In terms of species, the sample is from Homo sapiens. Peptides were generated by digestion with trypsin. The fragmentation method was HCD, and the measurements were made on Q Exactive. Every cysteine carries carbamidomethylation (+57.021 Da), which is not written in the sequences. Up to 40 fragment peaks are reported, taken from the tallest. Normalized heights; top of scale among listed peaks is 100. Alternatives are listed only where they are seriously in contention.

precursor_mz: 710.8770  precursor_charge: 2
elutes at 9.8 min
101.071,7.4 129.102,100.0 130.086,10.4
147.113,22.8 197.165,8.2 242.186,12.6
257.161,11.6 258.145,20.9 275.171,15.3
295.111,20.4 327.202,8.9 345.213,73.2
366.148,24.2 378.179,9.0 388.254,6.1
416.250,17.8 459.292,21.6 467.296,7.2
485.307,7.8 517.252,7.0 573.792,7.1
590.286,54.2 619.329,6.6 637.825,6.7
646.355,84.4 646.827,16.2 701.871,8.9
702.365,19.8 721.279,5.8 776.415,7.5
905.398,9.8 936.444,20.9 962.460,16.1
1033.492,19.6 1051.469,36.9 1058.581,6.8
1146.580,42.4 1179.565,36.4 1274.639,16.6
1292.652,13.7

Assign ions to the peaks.
  101.07 imm. Q
  129.10 y1-H2O
  130.09 y1-NH3
  147.11 y1
  242.19 b2
  257.16 y2-H2O
  258.15 y2-NH3
  275.17 y2
  388.25 y3
  459.29 y4
  467.30 b4-H2O
  485.31 b4
  517.25 b9++
  573.79 b10++
  590.29 y10++
  637.83 b11++
  646.83 y11++
  701.87 p-H2O++
  702.37 p-NH3++
  776.42 y7
  936.44 y8
  962.46 b8
  1033.49 b9
  1051.47 y9
  1146.58 b10
  1179.57 y10
  1274.64 b11
  1292.65 y11

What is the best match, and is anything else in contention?
KIKDCTTDALQK (0.99)

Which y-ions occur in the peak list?
y1, y2, y3, y4, y7, y8, y9, y10 and y11.

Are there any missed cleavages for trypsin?
2 missed: after K1 and K3.

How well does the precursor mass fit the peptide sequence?
The deviation from the calculated m/z of 710.8769 is +0.2 ppm.